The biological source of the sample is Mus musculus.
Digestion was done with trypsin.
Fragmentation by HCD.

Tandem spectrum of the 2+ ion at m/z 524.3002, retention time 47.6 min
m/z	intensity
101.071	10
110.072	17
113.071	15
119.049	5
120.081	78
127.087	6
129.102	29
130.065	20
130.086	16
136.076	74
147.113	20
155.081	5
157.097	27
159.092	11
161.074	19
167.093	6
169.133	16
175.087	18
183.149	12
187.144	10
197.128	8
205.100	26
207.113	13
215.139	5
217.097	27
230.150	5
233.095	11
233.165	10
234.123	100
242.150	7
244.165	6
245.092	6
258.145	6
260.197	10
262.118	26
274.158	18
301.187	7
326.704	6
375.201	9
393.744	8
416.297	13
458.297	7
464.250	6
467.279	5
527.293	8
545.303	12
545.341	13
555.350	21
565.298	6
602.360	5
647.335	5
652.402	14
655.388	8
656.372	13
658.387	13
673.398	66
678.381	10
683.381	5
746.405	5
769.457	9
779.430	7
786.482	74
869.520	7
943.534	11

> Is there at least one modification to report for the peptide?
No modifications to list.

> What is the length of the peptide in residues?
A total of 8 residues.

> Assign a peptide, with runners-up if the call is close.
NFLQERLK
Confidence: confident
Could also be: none found

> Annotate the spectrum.
ion	m/z
y1	147.113
y2	260.197
y3	416.297
y4	545.341
y5	673.398
y6	786.482
y6^2+	393.744
y7^2+	467.279
b2	262.118
b3	375.201
y1-18	129.102
y1-17	130.086
y5-18	655.388
y5-17	656.372
y6-17	769.457
b2-17	245.092
a2	234.123
internal-LQ	242.150
internal-LQER	527.293
imm Q	101.071
imm F	120.081

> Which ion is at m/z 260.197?
Ion y2 is the peak at m/z 260.197: the last 2 residues (LK), charge 1+.

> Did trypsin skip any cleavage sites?
Cleavage was missed after R6, for a total of 1.

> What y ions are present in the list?
y1, y2, y3, y4, y5, y6 and y7.

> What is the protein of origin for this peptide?
Histidine--tRNA ligase, mitochondrial (Hars2, Q99KK9), residues 419 to 426.